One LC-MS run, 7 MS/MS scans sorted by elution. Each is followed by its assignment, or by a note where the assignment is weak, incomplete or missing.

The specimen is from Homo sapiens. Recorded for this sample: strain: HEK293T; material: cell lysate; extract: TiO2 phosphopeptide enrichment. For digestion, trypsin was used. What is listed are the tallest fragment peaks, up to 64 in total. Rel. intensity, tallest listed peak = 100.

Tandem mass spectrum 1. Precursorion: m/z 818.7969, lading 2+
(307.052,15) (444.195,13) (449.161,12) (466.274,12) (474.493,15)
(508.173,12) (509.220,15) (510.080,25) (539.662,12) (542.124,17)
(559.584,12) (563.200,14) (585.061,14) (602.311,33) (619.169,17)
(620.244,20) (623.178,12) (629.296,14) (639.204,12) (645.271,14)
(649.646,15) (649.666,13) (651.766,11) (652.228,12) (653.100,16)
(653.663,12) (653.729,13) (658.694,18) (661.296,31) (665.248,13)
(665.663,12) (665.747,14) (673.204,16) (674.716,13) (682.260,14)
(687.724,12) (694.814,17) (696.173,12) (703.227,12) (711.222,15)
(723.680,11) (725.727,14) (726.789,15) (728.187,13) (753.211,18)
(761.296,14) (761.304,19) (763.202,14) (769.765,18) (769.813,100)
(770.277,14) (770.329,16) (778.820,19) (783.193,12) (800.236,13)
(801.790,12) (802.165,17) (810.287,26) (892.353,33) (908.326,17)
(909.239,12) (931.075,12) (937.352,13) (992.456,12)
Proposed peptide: NKNS(ph)DGGS(ph)DPETQK, low
Precursor neutral mass: 1635.579 Da
Ion assignments: 602.311: y5; 639.204: b5; 673.204: b12-NH3^2; 769.813: precursor-H3PO4^2; 810.287: precursor-NH3^2

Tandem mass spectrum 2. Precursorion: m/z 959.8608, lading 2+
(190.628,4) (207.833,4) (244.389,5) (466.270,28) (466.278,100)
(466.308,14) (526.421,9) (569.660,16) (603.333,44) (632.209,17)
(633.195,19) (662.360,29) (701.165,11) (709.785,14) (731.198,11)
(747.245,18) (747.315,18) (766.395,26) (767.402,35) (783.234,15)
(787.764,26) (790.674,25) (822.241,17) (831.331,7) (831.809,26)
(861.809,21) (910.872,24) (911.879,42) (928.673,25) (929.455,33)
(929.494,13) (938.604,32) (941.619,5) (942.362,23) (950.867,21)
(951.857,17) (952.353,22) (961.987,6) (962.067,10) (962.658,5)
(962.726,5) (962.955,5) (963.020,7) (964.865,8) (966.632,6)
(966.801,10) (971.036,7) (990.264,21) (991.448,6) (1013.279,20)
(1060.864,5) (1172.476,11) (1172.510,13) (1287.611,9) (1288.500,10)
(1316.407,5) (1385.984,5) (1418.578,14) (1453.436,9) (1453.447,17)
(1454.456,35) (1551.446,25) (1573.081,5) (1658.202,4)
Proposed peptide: STAY(ph)EDY(ph)YYHPPPR, low; else S(ph)TAYEDY(ph)YYHPPPR, very low; else S(ph)TAY(ph)EDYYYHPPPR, very low
Too few site-determining ions to place the modification firmly.
Precursor neutral mass: 1917.707 Da
Ion assignments for the first candidate: 466.278: y4; 603.333: y5; 766.395: y6; 929.455: y7; 1172.476: y8; 990.264: b7; 1453.436: b10; 910.872: precursor-H3PO4^2; 950.867: precursor-H2O^2

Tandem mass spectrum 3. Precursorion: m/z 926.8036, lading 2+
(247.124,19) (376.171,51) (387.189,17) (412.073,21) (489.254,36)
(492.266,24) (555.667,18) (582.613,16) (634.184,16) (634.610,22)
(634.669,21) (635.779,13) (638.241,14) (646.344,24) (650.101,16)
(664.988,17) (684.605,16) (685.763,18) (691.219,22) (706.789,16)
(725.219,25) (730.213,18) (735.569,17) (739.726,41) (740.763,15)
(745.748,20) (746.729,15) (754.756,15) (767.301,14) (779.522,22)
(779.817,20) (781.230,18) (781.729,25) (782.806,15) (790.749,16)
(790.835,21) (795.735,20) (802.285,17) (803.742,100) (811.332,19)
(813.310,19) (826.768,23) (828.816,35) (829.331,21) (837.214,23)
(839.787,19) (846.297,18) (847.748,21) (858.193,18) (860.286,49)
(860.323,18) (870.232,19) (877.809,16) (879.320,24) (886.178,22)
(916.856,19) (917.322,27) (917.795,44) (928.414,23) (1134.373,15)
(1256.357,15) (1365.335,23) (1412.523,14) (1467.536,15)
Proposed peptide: NS(ph)ATC(cam)HS(ph)EDSDLEID, very low; else NSAT(ph)C(cam)HS(ph)EDSDLEID, very low; else NS(ph)ATC(cam)HSEDS(ph)DLEID, very low; else NSAT(ph)C(cam)HSEDS(ph)DLEID, very low
Too few site-determining ions to place the modification firmly.
Precursor neutral mass: 1851.593 Da
Ion assignments for the first candidate: 247.124: y2; 376.171: y3; 489.254: y4; 803.742: b13^2; 860.286: b14^2; 730.213: b12-H2O^2; 754.756: b13-H3PO4^2; 877.809: precursor-H3PO4^2; 917.795: precursor-H2O^2; 412.073: internal S(ph)ED

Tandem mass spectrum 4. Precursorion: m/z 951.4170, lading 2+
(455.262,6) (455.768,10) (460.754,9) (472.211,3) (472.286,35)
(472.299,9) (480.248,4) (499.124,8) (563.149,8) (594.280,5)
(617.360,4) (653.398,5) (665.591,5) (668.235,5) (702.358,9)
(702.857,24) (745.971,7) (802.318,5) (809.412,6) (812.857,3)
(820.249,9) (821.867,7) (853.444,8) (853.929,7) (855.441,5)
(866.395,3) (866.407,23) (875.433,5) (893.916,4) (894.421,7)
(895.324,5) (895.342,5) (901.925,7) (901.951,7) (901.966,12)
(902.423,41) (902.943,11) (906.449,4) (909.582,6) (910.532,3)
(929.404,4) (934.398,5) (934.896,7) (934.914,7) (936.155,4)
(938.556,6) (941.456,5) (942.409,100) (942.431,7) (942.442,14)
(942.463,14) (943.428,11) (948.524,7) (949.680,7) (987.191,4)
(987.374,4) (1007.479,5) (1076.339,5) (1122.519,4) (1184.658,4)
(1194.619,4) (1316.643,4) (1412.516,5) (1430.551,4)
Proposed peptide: EMGT(ph)PLADT(ph)PTRPVTR, low; else EMGT(ph)PLADTPT(ph)RPVTR, very low
Too few site-determining ions to place the modification firmly.
Precursor neutral mass: 1900.819 Da
Ion assignments for the first candidate: 472.286: y4; 1122.519: y9; 702.358: y12^2; 499.124: b4; 895.324: b8; 1076.339: b9; 1430.551: b12; 455.262: y4-NH3; 812.857: y14-NH3^2; 1412.516: b12-H2O; 902.423: precursor-H3PO4^2; 942.409: precursor-H2O^2

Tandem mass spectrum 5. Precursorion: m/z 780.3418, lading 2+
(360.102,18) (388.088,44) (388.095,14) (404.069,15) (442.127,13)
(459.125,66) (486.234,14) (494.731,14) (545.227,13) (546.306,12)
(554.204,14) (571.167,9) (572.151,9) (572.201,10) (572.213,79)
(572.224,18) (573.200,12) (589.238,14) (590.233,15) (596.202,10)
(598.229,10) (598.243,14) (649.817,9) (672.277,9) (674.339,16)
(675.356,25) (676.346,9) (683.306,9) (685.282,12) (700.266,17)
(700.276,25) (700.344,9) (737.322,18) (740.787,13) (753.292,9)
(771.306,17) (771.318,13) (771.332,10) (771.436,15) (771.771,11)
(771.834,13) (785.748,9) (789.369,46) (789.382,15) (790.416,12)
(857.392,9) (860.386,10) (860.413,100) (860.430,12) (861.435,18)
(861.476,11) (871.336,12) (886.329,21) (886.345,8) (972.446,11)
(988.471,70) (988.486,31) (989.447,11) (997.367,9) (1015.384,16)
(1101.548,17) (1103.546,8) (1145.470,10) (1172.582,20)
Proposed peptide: SGY(ph)AIQADEEQLR, high
PTMs: phosphorylation on Y3
Molecular formula: C62H99N18O27P
Precursor neutral mass: 1558.669 Da
Residues whose order the peaks leave open: S1-Y3, E10-R13
Ion assignments: 674.339: y5; 789.369: y6; 860.413: y7; 988.471: y8; 494.731: y8^2; 1101.548: y9; 1172.582: y10; 388.088: b3; 459.125: b4; 572.213: b5; 700.266: b6; 771.306: b7; 886.329: b8; 1015.384: b9; 554.204: b5-H2O; 753.292: b7-H2O; 997.367: b9-H2O; 771.332: precursor-H2O^2; 771.834: precursor-NH3^2

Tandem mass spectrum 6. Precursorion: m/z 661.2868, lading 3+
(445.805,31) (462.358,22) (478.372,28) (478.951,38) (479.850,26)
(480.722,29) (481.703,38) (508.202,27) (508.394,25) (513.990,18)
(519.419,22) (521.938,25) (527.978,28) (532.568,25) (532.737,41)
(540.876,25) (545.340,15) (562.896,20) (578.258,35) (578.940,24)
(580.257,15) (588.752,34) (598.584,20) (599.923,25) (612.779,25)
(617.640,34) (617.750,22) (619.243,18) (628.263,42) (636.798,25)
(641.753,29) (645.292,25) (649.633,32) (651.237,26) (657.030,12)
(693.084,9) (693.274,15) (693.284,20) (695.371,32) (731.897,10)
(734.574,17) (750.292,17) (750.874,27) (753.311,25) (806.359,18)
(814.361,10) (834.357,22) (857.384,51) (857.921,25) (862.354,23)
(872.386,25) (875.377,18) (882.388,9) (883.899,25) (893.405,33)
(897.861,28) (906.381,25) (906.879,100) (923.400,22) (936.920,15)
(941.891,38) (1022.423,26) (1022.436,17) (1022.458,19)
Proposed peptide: VASGS(ph)DLHLTDIDSDSNR, medium; else VAS(ph)GSDLHLTDIDSDSNR, very low
Too few site-determining ions to place the modification firmly.
Precursor neutral mass: 1980.839 Da
Ion assignments for the first candidate: 578.258: y5; 693.284: y6; 806.359: y7; 1022.436: y9; 636.798: y11^2; 834.357: y14^2; 906.381: y16^2; 941.891: y17^2; 480.722: b9^2; 588.752: b11^2; 645.292: b12^2; 857.384: y16-H3PO4^2; 897.861: y16-NH3^2

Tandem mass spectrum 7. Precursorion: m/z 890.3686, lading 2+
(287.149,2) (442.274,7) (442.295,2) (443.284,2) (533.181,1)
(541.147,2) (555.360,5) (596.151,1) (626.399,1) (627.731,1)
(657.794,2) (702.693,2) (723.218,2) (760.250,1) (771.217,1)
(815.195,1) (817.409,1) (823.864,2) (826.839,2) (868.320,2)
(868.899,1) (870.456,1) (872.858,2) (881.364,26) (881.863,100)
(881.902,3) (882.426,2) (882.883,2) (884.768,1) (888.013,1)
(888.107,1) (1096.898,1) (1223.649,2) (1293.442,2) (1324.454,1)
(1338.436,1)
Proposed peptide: QWY(ph)ESHY(ph)ALPLGR, low; else QWY(ph)ES(ph)HYALPLGR, very low; else QWYES(ph)HY(ph)ALPLGR, very low
Too few site-determining ions to place the modification firmly.
Precursor neutral mass: 1778.723 Da
Ion assignments for the first candidate: 442.274: y4; 555.360: y5; 626.399: y6; 1338.436: b9; 541.147: b3-NH3; 287.149: a2; 881.364: precursor-H2O^2; 881.863: precursor-NH3^2